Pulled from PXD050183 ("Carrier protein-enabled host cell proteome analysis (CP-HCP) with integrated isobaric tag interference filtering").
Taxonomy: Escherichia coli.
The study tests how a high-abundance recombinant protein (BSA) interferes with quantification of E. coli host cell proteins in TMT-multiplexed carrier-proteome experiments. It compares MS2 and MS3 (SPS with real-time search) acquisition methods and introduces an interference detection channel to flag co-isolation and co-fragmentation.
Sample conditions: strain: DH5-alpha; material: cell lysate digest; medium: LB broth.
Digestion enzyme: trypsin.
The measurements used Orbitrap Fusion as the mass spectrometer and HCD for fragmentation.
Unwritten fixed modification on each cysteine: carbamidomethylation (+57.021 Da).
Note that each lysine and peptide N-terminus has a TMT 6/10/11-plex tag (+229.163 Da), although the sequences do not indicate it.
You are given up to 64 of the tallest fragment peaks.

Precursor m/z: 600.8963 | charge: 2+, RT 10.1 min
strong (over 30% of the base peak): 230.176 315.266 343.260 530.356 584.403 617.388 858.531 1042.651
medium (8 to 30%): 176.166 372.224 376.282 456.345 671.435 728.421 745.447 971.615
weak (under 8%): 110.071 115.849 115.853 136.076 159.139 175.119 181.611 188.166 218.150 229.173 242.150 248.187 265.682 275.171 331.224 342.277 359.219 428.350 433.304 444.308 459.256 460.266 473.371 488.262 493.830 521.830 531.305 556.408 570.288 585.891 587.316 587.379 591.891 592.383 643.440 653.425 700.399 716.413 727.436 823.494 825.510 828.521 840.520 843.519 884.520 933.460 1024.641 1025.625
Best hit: IIQSPGK, probability 0.99
Molecular formula: C49[13C]8H99N11[15N]2O14
Calculated mass: 1199.7644 Da
Cleavages seen: 6 of 6
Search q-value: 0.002
Protein: Glycerol dehydrogenase (gldA, P0A9S5)
Position in protein: 4-10
Protein's organism: Escherichia coli
Order not shown by the fragments: none
Peak identities: 315.266 a1, 343.260 b1, 376.282 y1, 428.350 a2, 433.304 y2, 456.345 b2, 530.356 y3, 556.408 a3, 584.403 b3, 591.891 p-H2O^2, 592.383 p-NH3^2, 617.388 y4, 643.440 a4, 653.425 b4-H2O, 671.435 b4, 727.436 y5-H2O, 728.421 y5-NH3, 745.447 y5, 825.510 b6, 840.520 y6-H2O, 858.531 y6